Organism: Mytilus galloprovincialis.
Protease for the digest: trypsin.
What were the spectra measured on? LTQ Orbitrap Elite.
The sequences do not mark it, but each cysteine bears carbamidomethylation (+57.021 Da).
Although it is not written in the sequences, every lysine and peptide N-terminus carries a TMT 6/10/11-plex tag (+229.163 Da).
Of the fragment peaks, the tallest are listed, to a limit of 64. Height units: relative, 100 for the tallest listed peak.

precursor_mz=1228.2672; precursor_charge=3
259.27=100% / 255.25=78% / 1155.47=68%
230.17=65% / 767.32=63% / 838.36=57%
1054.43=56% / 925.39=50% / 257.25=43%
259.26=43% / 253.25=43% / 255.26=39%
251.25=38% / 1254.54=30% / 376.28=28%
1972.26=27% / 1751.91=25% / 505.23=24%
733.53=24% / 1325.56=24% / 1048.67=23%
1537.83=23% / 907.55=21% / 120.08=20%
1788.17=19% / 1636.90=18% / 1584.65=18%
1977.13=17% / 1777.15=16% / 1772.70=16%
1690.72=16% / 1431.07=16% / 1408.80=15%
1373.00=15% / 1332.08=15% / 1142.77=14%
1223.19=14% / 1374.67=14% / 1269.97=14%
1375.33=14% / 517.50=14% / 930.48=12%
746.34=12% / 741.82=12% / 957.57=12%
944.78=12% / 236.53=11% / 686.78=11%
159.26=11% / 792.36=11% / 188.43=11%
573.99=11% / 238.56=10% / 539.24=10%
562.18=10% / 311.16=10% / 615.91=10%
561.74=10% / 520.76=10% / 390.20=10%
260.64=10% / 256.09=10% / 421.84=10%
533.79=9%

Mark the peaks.
| m/z | ion |
|---|---|
| 376.28 | y1 |
| 733.53 | y2 |
| 1048.67 | y5 |
| 1408.80 | y9 |
| 1537.83 | y10 |
| 1636.90 | y11 |
| 1751.91 | y12 |
| 390.20 | b1 |
| 505.23 | b2 |
| 767.32 | b4 |
| 838.36 | b5 |
| 925.39 | b6 |
| 1054.43 | b7 |
| 1155.47 | b8 |
| 1254.54 | b9 |
| 1325.56 | b10 |
| 120.08 | immonium F |
| 230.17 | whole tag |

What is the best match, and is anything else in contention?
CDFDASETVASDTGFVDVESGSESDLKK (0.99)

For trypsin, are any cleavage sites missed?
1 left uncut: after K27.

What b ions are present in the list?
b1, b2, b4, b5, b6, b7, b8, b9 and b10.

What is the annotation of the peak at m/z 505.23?
m/z 505.23 is b2: the first 2 residues (CD), charge 1+.